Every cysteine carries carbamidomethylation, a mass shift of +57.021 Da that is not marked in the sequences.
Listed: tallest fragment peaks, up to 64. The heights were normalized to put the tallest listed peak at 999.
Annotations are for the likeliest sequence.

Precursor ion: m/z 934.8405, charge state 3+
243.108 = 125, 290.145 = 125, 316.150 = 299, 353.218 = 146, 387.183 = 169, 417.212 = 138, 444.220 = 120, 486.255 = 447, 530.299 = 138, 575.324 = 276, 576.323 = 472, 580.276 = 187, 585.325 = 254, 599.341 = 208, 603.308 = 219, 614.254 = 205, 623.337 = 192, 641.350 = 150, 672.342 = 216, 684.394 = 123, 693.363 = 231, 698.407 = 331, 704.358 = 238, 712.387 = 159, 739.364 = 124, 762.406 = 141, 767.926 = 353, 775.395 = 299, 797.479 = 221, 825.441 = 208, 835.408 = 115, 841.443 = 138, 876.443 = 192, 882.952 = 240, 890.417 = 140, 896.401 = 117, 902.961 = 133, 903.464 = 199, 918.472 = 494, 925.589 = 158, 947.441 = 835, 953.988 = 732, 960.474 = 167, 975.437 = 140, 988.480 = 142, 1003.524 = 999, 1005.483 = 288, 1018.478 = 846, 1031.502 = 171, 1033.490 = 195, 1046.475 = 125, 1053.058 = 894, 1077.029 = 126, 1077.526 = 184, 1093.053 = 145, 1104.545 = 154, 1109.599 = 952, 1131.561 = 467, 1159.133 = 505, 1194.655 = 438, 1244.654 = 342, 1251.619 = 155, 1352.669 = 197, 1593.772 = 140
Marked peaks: y14++ (767.926) | y15++ (825.441) | y16++ (882.952) | y17++ (918.472) | y18++ (953.988) | y19++ (1003.524) | y20++ (1053.058) | y21++ (1109.599) | y22++ (1159.133) | y23++ (1194.655) | b3 (316.150) | b5 (486.255) | b6 (585.325) | b7 (698.407) | b8 (797.479)
Proposed peptide: VTDVAVLVVAADDGVRPQTLEAISHAR
Posterior probability: 90%
Elemental formula: C121H204N36O40; Mass error: -1.4 ppm; Backbone bonds with an ion: 11 of 26; Residues whose order the peaks leave open: V1-D3, G14-R27

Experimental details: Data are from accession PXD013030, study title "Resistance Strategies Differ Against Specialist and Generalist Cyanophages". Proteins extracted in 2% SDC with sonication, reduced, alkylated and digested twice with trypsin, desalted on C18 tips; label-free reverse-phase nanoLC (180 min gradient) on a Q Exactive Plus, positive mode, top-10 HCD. Cleaved with trypsin. Method used for fragmentation: HCD.